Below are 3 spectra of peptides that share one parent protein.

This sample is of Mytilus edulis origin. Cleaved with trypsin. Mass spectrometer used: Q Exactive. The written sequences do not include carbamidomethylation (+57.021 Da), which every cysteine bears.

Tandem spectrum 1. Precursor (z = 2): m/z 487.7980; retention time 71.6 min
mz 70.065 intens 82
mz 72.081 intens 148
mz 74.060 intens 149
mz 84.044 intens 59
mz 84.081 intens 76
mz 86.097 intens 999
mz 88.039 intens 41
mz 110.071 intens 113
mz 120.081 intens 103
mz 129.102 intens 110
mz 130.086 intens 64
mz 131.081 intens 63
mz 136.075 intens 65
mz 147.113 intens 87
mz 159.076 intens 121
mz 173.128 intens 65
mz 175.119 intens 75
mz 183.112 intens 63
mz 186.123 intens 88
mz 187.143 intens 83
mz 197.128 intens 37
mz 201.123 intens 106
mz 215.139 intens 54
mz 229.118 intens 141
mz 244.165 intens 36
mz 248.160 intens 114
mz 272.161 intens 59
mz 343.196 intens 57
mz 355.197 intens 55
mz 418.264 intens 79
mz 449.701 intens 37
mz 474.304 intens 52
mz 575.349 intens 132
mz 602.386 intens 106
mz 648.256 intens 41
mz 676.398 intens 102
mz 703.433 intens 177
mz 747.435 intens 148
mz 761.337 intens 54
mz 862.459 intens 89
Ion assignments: 74.060 (a1), 84.081 (imm K-NH3), 86.097 (imm L/I), 129.102 (y1-H2O), 130.086 (y1-NH3), 131.081 (a2), 147.113 (y1), 159.076 (b2), 187.143 (int. LT-CO), 197.128 (int. LT-H2O), 215.139 (int. LT), 244.165 (a3), 248.160 (y2), 272.161 (b3), 343.196 (int. TIAG), 355.197 (b4-H2O), 418.264 (y4), 602.386 (y6), 703.433 (y7)
Proposed peptide: TGLTIAGITK, 99%

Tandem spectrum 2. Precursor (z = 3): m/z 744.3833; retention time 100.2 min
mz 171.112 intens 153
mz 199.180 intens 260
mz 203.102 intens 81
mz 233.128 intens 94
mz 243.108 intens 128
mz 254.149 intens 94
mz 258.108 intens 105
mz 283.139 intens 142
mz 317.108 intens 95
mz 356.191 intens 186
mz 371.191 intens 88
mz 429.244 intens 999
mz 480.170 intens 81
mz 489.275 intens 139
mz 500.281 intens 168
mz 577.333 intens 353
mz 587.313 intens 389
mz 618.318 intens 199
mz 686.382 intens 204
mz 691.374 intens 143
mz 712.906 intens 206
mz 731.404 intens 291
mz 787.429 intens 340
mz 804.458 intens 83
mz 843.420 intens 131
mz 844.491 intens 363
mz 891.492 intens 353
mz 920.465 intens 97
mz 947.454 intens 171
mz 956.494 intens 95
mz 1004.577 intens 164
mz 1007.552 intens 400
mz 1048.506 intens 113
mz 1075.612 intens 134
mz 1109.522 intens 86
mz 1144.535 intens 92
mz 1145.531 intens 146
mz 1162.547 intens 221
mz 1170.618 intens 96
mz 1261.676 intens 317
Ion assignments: 171.112 (b2), 243.108 (int. NQ), 254.149 (b3-H2O), 283.139 (int. PGQ), 356.191 (int. INQ), 429.244 (y4), 500.281 (y5), 587.313 (y6), 686.382 (y7), 787.429 (y8), 843.420 (b8), 947.454 (y9), 956.494 (b9), 1048.506 (y10), 1144.535 (y11-H2O), 1145.531 (y11-NH3), 1162.547 (y11)
Proposed peptide: AVTESINQLINTCTVSAPGQK, 99%
Likely also present: DSNYYLLESVQR (2+, m/z 743.86): 317.108 (b3), 480.170 (b4), 489.275 (y4), 618.318 (y5), 731.404 (y6), 844.491 (y7), 1007.552 (y8), 1170.618 (y9)

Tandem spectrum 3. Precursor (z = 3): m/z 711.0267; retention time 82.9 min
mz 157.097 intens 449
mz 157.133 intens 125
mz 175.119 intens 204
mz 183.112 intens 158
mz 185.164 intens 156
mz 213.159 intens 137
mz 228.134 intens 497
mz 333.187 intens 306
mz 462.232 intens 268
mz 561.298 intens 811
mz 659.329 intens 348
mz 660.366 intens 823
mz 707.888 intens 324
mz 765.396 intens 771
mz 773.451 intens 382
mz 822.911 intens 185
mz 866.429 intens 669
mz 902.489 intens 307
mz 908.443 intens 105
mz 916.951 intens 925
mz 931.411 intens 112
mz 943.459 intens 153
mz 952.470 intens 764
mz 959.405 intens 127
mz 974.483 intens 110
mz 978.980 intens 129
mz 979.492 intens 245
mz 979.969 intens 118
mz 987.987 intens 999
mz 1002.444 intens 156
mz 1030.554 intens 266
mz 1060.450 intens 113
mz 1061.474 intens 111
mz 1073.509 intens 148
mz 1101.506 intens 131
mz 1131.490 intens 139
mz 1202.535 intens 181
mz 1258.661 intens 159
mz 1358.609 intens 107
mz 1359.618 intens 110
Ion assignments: 157.097 (b2), 175.119 (y1), 185.164 (int. LV-CO), 213.159 (int. LV), 228.134 (b3), 333.187 (y3), 462.232 (y4), 561.298 (y5), 660.366 (y6), 707.888 (y12(2+)), 765.396 (y13(2+)), 773.451 (y7), 822.911 (y14(2+)), 866.429 (y15(2+)), 902.489 (y8), 908.443 (y16-NH3(2+)), 916.951 (y16(2+)), 943.459 (b18(2+)), 952.470 (y17(2+)), 978.980 (b19(2+)), 987.987 (y18(2+)), 1002.444 (b10), 1030.554 (y9), 1101.506 (b11), 1258.661 (y11), 1358.609 (b13), 1359.618 (b13 M+1)
Proposed peptide: GVAATSDDREVQELVVESAR, 99%

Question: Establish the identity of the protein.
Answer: TLN (MEDL_3174, A0A8S3Q0V7).